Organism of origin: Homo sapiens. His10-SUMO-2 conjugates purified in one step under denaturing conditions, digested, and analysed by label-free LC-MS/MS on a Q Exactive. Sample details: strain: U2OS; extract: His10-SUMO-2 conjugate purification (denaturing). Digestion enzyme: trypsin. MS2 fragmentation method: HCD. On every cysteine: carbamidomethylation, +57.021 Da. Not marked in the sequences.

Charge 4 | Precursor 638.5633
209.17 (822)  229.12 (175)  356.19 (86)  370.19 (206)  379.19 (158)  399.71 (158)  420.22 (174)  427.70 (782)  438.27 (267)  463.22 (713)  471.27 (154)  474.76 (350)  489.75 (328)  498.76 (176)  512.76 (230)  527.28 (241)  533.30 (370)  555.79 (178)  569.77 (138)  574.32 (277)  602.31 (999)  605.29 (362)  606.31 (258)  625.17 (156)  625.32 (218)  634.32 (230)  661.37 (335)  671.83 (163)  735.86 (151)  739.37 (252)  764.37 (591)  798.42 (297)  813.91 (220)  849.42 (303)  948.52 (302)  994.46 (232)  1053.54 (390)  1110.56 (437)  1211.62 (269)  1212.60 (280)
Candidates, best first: {"RNISMHN[+0.9840]AVGGAMTGPGTHQLSSAR": "very strong, 99%"}
Mods: deamidation on N7; Molecular formula: C103H171N37O35S2; Error: +2.4 ppm; Matched intensity: 70%; Source protein: Cyclic AMP-responsive element-binding protein 5 (CREB5, Q02930); Position in protein: 97-121; Taxon: Homo sapiens; Stretches of unproven order: R1-S4, P16-T18, S22-R25
Assignments:
  420.22 y4
  533.30 y5
  661.37 y6
  798.42 y7
  399.71 y7++
  1053.54 y10
  527.28 y10++
  1110.56 y11
  555.79 y11++
  1211.62 y12
  606.31 y12++
  671.83 y13++
  735.86 y15++
  764.37 y16++
  813.91 y17++
  849.42 y18++
  471.27 b4
  602.31 b5
  739.37 b6
  370.19 b6++
  427.70 b7++
  463.22 b8++
  512.76 b9++
  569.77 b11++
  605.29 b12++
  574.32 a5